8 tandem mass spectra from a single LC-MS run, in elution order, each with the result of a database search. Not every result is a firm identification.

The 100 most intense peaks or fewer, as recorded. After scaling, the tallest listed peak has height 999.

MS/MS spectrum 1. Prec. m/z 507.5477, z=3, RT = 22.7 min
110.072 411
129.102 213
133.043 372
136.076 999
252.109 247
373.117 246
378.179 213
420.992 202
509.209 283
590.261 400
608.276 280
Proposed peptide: HNEQVYC(cam)PDC(cam)AK
Confidence: 0.90
Mods: carbamidomethylation on C7 and carbamidomethylation on C10
Molecular formula: C62H93N19O22S2
Explained intensity: 95%
Backbone bonds with an ion: 5 of 11
Protein: Four and a half LIM domains protein 1 (Fhl1, P97447)
Measured neutral mass: 1519.621 Da
Marked peaks: 136.076 [imm(Y)], 110.072 [imm(H)], 590.261 [y5], 133.043 [imm(C(cam))], 509.209 [b4], 608.276 [b5], 252.109 [b2], 373.117 [int C(cam)PD], 378.179 [y3], 129.102 [y1-18]

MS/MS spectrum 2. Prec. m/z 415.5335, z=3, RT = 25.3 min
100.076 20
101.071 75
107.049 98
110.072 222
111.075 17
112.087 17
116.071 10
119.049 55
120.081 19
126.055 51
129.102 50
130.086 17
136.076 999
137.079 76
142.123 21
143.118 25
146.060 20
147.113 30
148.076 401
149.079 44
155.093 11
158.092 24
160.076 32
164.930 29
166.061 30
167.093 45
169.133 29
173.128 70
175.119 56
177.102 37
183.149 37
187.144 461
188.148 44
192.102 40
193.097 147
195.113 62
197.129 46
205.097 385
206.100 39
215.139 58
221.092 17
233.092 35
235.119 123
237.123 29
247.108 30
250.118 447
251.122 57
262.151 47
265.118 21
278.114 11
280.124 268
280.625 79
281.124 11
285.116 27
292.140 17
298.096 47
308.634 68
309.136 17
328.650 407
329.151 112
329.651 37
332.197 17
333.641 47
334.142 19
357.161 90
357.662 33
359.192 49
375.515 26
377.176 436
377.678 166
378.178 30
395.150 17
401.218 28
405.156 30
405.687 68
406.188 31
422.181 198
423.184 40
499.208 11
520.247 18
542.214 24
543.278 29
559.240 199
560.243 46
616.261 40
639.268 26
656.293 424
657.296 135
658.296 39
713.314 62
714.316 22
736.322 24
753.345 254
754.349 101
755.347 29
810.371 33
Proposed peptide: (cam)-GYTLPPHC(cam)SR
Confidence: 0.75
Other possibilities: something unlisted [0.25]
Measured neutral mass: 1243.579 Da
Marked peaks: 136.076 [imm(Y)], 187.144 [int TL-28], 250.118 [a2], 377.176 [y6(2+)], 656.293 [y5], 328.650 [y5(2+)], 280.124 [y4(2+)], 753.345 [y6], 110.072 [imm(H)], 559.240 [y4], 422.181 [y3], 377.678 [y6(2+) 13C], 657.296 [y5 13C], 235.119 [int PH], 329.151 [y5(2+) 13C], 754.349 [y6 13C], 280.625 [y4(2+) 13C], 137.079 [imm(Y) 13C], 195.113 [int PP], 215.139 [int TL], 251.122 [a2 13C], 175.119 [y1], 262.151 [y2], 298.096 [int HC(cam)], 560.243 [y4 13C], 197.129 [int TL-18], 188.148 [int TL-28 13C], 423.184 [y3 13C], 658.296 [y5 13C2], 329.651 [y5(2+) 13C2], 378.178 [y6(2+) 13C2], 247.108 [int YT-18], 405.156 [y3-17], 237.123 [int YT-28], 755.347 [y6 13C2], 639.268 [y5-17], 158.092 [y1-17], 736.322 [y6-17], 542.214 [y4-17], 265.118 [int YT], 395.150 [int PHC(cam)], 112.087 [imm(R-17)], 111.075 [imm(H) 13C], 278.114 [b2], 281.124 [y4(2+) 13C2]

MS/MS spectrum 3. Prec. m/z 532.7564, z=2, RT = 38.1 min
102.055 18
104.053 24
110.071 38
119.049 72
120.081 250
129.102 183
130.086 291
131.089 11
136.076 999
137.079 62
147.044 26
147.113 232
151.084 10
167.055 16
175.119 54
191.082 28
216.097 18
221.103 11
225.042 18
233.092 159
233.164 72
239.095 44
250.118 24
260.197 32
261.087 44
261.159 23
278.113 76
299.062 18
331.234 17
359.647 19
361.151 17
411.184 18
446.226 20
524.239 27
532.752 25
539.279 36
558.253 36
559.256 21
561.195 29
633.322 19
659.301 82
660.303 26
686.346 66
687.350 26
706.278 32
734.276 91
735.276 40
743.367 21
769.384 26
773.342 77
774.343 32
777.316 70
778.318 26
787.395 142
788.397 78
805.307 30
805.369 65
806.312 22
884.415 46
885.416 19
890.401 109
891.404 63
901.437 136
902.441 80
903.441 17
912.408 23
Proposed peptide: YNTFGEALK + a sodium ion in place of a proton (+21.982 Da) (site open)
Confidence: 0.90
Protein: Carbonic anhydrase 3 (Ca3, P16015)
Measured neutral mass: 1063.498 Da
Marked peaks: 136.076 [imm(Y)], 130.086 [y1-17], 120.081 [imm(F)], 147.113 [y1], 129.102 [y1-18], 787.395 [y7], 901.437 [y8], 734.276 [b6], 902.441 [y8 13C], 788.397 [y7 13C], 278.113 [b2], 777.316 [a7], 686.346 [y6], 137.079 [imm(Y) 13C], 884.415 [y8-17], 261.087 [b2-17], 735.276 [b6 13C], 539.279 [y5], 260.197 [y2], 706.278 [a6], 805.307 [b7], 524.239 [prec-17(2+)], 778.318 [a7 13C], 687.350 [y6 13C], 769.384 [y7-18], 532.752 [prec(2+)], 250.118 [a2], 806.312 [b7 13C], 885.416 [y8-17 13C], 216.097 [int NT], 331.234 [y3], 903.441 [y8 13C2], 361.151 [b3-18], 131.089 [y1-17 13C]

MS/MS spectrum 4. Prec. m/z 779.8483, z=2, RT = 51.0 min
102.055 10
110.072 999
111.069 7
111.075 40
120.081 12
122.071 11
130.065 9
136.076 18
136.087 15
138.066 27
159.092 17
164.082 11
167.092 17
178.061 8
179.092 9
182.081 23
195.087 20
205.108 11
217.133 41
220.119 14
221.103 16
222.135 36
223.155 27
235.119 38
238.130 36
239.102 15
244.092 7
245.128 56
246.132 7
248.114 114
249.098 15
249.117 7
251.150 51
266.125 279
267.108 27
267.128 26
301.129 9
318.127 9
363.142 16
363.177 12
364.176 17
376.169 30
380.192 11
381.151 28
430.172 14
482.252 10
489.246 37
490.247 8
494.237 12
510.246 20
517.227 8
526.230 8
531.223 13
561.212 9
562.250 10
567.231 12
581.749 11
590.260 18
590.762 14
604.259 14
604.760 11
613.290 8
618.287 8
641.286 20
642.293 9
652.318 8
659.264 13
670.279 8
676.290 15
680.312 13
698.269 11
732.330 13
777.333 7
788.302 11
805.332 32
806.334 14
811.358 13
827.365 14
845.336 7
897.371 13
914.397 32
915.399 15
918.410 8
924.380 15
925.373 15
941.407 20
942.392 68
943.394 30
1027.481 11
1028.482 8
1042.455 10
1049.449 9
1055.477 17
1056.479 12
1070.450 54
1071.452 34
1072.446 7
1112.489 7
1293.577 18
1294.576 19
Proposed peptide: AGHPFMWNEHLGY
Confidence: 0.99
Mods: none
Molecular formula: C73H95N19O18S
Explained intensity: 82%
Backbone bonds with an ion: 10 of 12
Protein: Creatine kinase M-type (Ckm, P07310)
Measured neutral mass: 1557.682 Da
Marked peaks: 110.072 [imm(H)], 266.125 [b3], 248.114 [b3-18], 245.128 [int PF], 1070.450 [b9], 251.150 [int HL], 217.133 [int PF-28], 111.075 [imm(H) 13C], 235.119 [int HP], 489.246 [y4], 238.130 [a3], 1071.452 [b9 13C], 805.332 [int PFMWNE], 376.169 [int PFM], 381.151 [int NEH], 267.108 [int EH], 223.155 [int HL-28], 267.128 [b3 13C], 182.081 [y1], 941.407 [b8], 195.087 [int GH], 641.286 [b6], 510.246 [b5], 1294.576 [y10 13C], 1293.577 [y10], 136.076 [imm(Y)], 167.092 [int GH-28], 159.092 [imm(W)], 363.142 [int NEH-18], 924.380 [b8-17], 239.102 [y2], 676.290 [int PFMWN], 249.098 [int EH-18], 806.334 [int PFMWNE 13C], 827.365 [b7], 430.172 [int WNE], 604.259 [b10(2+)], 680.312 [b12-18(2+)], 732.330 [y6], 120.081 [imm(F)], 567.231 [int WNEH], 494.237 [int NEHL], 363.177 [b4], 380.192 [int EHL], 604.760 [b10(2+) 13C], 102.055 [imm(E)], 482.252 [a5], 562.250 [int PFMW], 1042.455 [a9], 561.212 [int MWNE], 642.293 [b6 13C], 1049.449 [y8], 301.129 [int WN], 318.127 [int MW], 613.290 [a6], 618.287 [y5], 490.247 [y4 13C], 918.410 [y7], 249.117 [b3-18 13C], 244.092 [int NE], 1072.446 [b9 13C2], 246.132 [int PF 13C]

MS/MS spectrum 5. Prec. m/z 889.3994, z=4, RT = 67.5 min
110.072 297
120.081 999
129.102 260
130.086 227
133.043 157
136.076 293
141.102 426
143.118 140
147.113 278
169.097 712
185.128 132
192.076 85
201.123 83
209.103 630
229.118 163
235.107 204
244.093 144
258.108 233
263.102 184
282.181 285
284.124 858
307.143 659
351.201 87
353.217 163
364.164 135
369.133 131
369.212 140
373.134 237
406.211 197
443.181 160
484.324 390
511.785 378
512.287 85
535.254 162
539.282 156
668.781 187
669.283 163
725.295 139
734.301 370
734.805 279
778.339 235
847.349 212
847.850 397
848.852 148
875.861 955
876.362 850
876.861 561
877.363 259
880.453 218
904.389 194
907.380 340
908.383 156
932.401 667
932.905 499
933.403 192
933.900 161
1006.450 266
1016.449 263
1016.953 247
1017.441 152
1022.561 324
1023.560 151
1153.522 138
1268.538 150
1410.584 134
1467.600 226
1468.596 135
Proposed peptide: AHC(cam)LSEVEH(cam)DTMPADLPAIAADFVEDQEVC(cam)K
Confidence: 0.55
Other possibilities: AHC(cam)LSE(cam)VEHDTMPADLPAIAADFVEDQEVC(cam)K [0.05]; AHC(cam)LSEVE(cam)HDTMPADLPAIAADFVEDQEVC(cam)K [0.05]; AHC(cam)LSEVEHD(cam)TMPADLPAIAADFVEDQEVC(cam)K [0.05]; something unlisted [0.30]
Measured neutral mass: 3553.568 Da
Marked peaks for the first candidate: 120.081 [imm(F)], 875.861 [b15(2+)], 284.124 [int PAD], 876.362 [b15(2+) 13C], 169.097 [int PA], 932.401 [b16(2+)], 307.143 [y2], 209.103 [b2], 876.861 [b15(2+) 13C2], 932.905 [b16(2+) 13C], 141.102 [int PA-28], 734.301 [b12(2+)], 907.380 [y7], 110.072 [imm(H)], 282.181 [int LPA], 734.805 [b12(2+) 13C], 147.113 [y1], 1006.450 [y8], 1016.449 [b18(2+)], 129.102 [y1-18], 877.363 [b15(2+) 13C3], 1016.953 [b18(2+) 13C], 373.134 [int EDQ], 778.339 [y6], 258.108 [int QE], 130.086 [y1-17], 1467.600 [b12], 235.107 [int DF-28], 406.211 [y3], 933.403 [b16(2+) 13C2], 668.781 [b11(2+)], 263.102 [int DF], 669.283 [b11(2+) 13C], 353.217 [int PAIA], 229.118 [int EV], 535.254 [y4], 933.900 [b16(2+) 13C3], 133.043 [imm(C(cam))], 908.383 [y7 13C], 539.282 [int PAIAAD], 1268.538 [y10], 244.093 [int DQ], 725.295 [b12-18(2+)], 1153.522 [y9], 1468.596 [b12 13C], 185.128 [int AI], 369.133 [b3], 201.123 [int LS]

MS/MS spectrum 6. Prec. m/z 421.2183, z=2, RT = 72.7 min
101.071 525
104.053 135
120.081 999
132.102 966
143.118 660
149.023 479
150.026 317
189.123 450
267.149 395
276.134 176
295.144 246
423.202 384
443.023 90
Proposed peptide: FFQMVGL
Confidence: 0.98
Mods: none
Molecular formula: C41H60N8O9S
Explained intensity: 73%
Backbone bonds with an ion: 4 of 6
Protein: Parvalbumin alpha (Pvalb, P32848)
Measured neutral mass: 840.422 Da
Marked peaks: 120.081 [imm(F)], 132.102 [y1], 101.071 [imm(Q)], 189.123 [y2], 267.149 [a2], 423.202 [b3], 295.144 [b2], 276.134 [int FQ], 104.053 [imm(M)]

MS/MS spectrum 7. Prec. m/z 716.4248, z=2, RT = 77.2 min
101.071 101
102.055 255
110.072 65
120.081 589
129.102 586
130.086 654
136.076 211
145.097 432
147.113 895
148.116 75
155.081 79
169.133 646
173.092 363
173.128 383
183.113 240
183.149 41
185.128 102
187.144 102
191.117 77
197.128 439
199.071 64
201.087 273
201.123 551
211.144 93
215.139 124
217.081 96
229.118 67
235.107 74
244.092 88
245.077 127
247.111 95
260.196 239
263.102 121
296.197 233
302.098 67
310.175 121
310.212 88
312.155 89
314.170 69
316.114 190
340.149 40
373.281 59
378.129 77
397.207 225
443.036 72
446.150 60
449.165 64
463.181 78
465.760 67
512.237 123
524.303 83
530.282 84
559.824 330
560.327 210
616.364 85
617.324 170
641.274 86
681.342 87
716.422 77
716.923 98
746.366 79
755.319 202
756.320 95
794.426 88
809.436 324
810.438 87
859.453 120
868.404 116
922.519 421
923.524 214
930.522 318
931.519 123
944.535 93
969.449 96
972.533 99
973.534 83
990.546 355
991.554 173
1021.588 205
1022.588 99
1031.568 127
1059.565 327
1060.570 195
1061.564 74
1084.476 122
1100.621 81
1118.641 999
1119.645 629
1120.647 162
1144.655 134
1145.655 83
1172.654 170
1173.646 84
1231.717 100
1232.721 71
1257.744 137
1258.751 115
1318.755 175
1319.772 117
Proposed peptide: ISLPVIGLDELLK with a sodium ion in place of a proton (+21.982 Da); the site is not settled
Confidence: 0.90
Protein: Sarcoplasmic/endoplasmic reticulum calcium ATPase 1 (Atp2a1, Q8R429)
Measured neutral mass: 1430.835 Da
Marked peaks: 1118.641 [y10], 147.113 [y1], 130.086 [y1-17], 169.133 [int PV-28], 1119.645 [y10 13C], 129.102 [y1-18], 201.123 [b2], 197.128 [int PV], 922.519 [y8], 173.128 [a2], 559.824 [y10(2+)], 1059.565 [b10], 809.436 [y7], 183.113 [b2-18], 260.196 [y2], 296.197 [b3-18], 923.524 [y8 13C], 560.327 [y10(2+) 13C], 1021.588 [y9], 1060.570 [b10 13C], 1318.755 [y12], 1172.654 [b11], 1120.647 [y10 13C2], 1144.655 [a11], 1031.568 [a10], 1231.717 [y11], 1022.588 [y9 13C], 716.923 [prec(2+) 13C], 211.144 [int LP], 310.212 [int LPV], 810.438 [y7 13C], 616.364 [y11(2+)], 524.303 [y4], 1145.655 [a11 13C], 1100.621 [y10-18], 716.422 [prec(2+)], 148.116 [y1 13C], 1232.721 [y11 13C], 229.118 [int LD], 373.281 [y3], 183.149 [int LP-28]

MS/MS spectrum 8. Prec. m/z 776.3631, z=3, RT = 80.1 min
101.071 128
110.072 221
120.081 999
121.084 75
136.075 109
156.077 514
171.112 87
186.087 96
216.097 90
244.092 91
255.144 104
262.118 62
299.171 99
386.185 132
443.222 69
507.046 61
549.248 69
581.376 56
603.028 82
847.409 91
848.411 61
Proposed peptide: QDSNEAVGGFFSQIGQLYMVH
Confidence: 0.90
Mods: none
Molecular formula: C103H151N27O33S
Explained intensity: 92%
Backbone bonds with an ion: 6 of 20
Protein: Glioblastoma amplified sequence (Nipsnap2, Q7TMG8)
Measured neutral mass: 2326.067 Da
Marked peaks: 120.081 [imm(F)], 156.077 [y1], 110.072 [imm(H)], 386.185 [y3], 101.071 [a1], 136.075 [imm(Y)], 255.144 [y2], 299.171 [int QIG], 186.087 [int GQ], 244.092 [b2], 847.409 [y7], 216.097 [a2], 171.112 [int AV], 121.084 [imm(F) 13C], 549.248 [y4], 262.118 [int GGF], 848.411 [y7 13C]

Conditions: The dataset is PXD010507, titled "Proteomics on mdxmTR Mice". The analysed material came from Mus musculus. Recorded for this sample: strain: mdxmTR; material: skeletal muscle. Proteolysis was carried out with trypsin. Instrument | Q Exactive.